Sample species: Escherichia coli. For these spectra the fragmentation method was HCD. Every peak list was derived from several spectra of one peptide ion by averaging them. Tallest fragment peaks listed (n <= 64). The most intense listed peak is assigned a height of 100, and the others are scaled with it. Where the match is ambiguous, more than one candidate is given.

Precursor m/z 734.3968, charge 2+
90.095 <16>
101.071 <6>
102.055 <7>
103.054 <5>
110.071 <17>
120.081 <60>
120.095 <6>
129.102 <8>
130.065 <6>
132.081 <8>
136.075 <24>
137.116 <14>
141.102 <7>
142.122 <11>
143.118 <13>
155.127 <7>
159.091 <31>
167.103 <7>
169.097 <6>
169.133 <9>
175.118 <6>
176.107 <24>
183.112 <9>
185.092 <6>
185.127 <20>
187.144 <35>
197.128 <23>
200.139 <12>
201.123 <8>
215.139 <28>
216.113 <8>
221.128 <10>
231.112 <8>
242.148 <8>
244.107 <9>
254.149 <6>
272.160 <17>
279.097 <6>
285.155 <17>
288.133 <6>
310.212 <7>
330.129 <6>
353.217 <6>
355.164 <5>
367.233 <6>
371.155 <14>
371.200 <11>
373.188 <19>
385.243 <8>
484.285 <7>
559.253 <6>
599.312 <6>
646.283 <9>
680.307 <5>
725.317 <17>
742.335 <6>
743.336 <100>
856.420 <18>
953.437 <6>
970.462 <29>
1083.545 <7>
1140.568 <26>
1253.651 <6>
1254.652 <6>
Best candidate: ITIGLNLPSGEMGR[Label:13C(6)15N(4)]
Est. probability: 0.99
PTMs: a heavy SILAC label on R14 | Chemical formula: C56[13C]6H108N14[15N]4O20S | Cleavages seen: 11 of 13 | Protein's organism: Escherichia coli
Assigned peaks: {"imm. E": 102.055, "internal PS": 185.092, "y1": 185.127, "a2": 187.144, "b2-H2O": 197.128, "b2": 215.139, "y2": 242.148, "internal TIG-H2O": 254.149, "internal TIG": 272.160, "internal GLN": 285.155, "b3-H2O": 310.212, "b4-H2O": 367.233, "internal PSGE": 371.155, "y3": 373.188, "b4": 385.243, "y5": 559.253, "y6": 646.283, "y7": 743.336, "y8": 856.420, "y9-NH3": 953.437, "y9": 970.462, "y10": 1083.545, "y11": 1140.568, "y12": 1253.651, "y12 isotope": 1254.652}